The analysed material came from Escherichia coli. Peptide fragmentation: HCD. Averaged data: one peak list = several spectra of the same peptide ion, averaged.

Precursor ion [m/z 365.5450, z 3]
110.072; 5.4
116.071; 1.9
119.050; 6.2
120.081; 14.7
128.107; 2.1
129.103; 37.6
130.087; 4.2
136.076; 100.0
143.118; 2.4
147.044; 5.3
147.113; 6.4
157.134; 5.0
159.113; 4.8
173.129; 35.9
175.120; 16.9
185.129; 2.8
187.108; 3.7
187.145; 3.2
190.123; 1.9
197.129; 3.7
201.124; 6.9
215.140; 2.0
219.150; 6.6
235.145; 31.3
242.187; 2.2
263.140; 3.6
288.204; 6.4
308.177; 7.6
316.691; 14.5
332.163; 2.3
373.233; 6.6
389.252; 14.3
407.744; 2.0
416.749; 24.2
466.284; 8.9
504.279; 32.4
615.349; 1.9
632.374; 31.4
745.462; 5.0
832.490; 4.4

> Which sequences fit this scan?
1. YVSLKDTIR 99%

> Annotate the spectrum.
175.12  y1 +R
288.20  y2 +I
389.25  y3 +T
504.28  y4 +D
632.37  y5 +K
316.69  y5^2+
745.46  y6 +L
373.23  y6^2+
832.49  y7 +S
416.75  y7^2+
466.28  y8^2+ +V
263.14  b2 +YV
615.35  y5-NH3
308.18  y5-NH3^2+
407.74  y7-H2O^2+
332.16  b3-H2O
235.15  a2
159.11  internal VS-CO
173.13  internal SL-CO
187.11  internal VS
187.15  internal TI-CO
197.13  internal TI-H2O
201.12  internal SL
215.14  internal TI
242.19  internal LK
136.08  imm Y

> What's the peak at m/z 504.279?
It is y4 at m/z 504.279: the last 4 residues (DTIR), charge 1+.